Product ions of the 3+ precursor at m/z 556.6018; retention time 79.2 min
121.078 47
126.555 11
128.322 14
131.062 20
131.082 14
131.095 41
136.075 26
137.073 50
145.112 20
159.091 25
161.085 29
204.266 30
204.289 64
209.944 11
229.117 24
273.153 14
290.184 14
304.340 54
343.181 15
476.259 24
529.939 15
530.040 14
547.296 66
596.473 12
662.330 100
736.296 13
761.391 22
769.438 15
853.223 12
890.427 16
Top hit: LDLYDSAEVDAWTR[Methyl] (probable, 85%) or anything else (outside chance, 15%)
Mods: methylation on R14; Theoretical neutral mass: 1666.7839 Da; Precursor mass error: -0.2 ppm; Share of listed intensity explained: 28%; Bond coverage: 6 of 13; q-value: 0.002; Observed mass: 1666.784 Da; Order not fixed by the main ion series: L1-D2, L3-A7, V9-D10, T13-R14
Annotated peaks: 136.08 imm. Y; 159.09 imm. W; 229.12 b(2); 273.15 y(2)-NH3; 290.18 y(2); 476.26 y(3); 547.30 y(4); 761.39 y(6); 890.43 y(7)

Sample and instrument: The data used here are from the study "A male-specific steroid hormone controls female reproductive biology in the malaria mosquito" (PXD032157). Taxonomy: Anopheles gambiae str. PEST. Sample details: material: female atrium (lower reproductive tract); treatment: mated to unlabelled male; time: 24 hours post-mating; extract: pellet (insoluble fraction). Digestion was done with trypsin. Fragmentation: HCD; instrument: Q Exactive HF.